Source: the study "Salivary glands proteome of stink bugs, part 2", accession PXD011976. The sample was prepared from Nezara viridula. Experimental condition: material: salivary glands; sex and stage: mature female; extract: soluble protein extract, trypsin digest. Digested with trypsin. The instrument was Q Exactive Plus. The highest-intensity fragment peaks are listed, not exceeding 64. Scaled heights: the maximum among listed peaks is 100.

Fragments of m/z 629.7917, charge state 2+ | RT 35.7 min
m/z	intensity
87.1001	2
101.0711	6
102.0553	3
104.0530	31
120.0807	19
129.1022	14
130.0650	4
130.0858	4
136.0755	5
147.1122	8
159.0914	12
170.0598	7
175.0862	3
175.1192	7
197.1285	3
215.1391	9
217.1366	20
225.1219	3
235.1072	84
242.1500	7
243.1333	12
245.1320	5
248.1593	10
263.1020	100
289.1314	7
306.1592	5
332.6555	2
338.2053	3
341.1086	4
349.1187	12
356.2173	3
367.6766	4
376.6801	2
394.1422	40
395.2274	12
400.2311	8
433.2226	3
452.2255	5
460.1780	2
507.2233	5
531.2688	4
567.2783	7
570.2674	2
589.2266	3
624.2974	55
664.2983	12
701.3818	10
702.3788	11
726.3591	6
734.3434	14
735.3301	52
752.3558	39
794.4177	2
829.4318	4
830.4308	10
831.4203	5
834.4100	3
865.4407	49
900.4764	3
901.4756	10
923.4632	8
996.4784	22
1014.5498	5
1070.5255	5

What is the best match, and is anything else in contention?
DFMIQGGDFTK
Estimated probability: 99%

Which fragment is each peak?
imm. Q 101.07, imm. M 104.05, imm. F 120.08, y1-H2O 129.10, y1-NH3 130.09, y1 147.11, int(MI-CO) 217.14, a2 235.11, int(IQ) 242.15, int(MI) 245.13, y2 248.16, b2 263.10, y7-H2O++ 367.68, y7++ 376.68, b3 394.14, y3 395.23, y8++ 433.22, b4 507.22, y5 567.28, y6 624.30, y7-H2O 734.34, y7-NH3 735.33, y7 752.36, y8 865.44, y9 996.48
Probably co-isolated: ELLAQGLMPQR (2+), giving y1 175.12, b2 243.13, b3 356.22, y3 400.23, y4 531.27, y7 829.43